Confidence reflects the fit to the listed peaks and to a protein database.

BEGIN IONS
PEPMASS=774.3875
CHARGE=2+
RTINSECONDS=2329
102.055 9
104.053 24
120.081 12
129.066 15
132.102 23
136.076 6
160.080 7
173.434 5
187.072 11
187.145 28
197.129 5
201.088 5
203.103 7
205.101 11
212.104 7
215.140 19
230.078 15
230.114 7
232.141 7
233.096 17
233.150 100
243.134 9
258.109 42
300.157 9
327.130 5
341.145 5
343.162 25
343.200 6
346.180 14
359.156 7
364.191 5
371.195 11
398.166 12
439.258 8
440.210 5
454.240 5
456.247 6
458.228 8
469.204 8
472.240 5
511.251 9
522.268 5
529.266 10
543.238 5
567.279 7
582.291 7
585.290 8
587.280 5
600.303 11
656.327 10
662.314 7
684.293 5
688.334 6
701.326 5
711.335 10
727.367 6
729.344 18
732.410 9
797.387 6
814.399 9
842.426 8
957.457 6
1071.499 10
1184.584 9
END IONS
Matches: {"AGELSAAEIDNLMTI": "99%"}
Mods: none
Elemental formula: C65H110N16O25S
Theoretical neutral mass: 1546.7549 Da
Intensity explained: 69%
Bonds covered: 13 of 14
Neutral mass: 1546.760 Da
Ion assignments: Imm-E = 102.055 | Imm-M = 104.053 | b2 = 129.066 | y1 = 132.102 | int(GE) = 187.072 | int(AE) = 201.088 | int(MT-CO) = 205.101 | y2-H2O = 215.140 | int(DN) = 230.078 | a3 = 230.114 | int(MT) = 233.096 | y2 = 233.150 | int(EL) = 243.134 | b3 = 258.109 | int(GEL) = 300.157 | int(IDN) = 343.162 | a4 = 343.200 | y3-H2O = 346.180 | int(SAAE) = 359.156 | y3 = 364.191 | b4 = 371.195 | int(IDNL) = 456.247 | b5 = 458.228 | b6-H2O = 511.251 | b6 = 529.266 | b7-H2O = 582.291 | b7 = 600.303 | y6-H2O = 688.334 | b8-H2O = 711.335 | b8 = 729.344 | b9 = 842.426 | b10 = 957.457 | b11 = 1071.499 | b12 = 1184.584

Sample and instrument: The material is from Arabidopsis thaliana. Sample conditions: strain: T87 cell line; material: cultured cells; genotype: stably expressing 3xFLAG-10xHis-NRPE1 and GFP; extract: anti-FLAG affinity purified Pol V complex; medium: JPL3 medium. Enzyme: trypsin. Instrument: Q Exactive; fragmentation: HCD.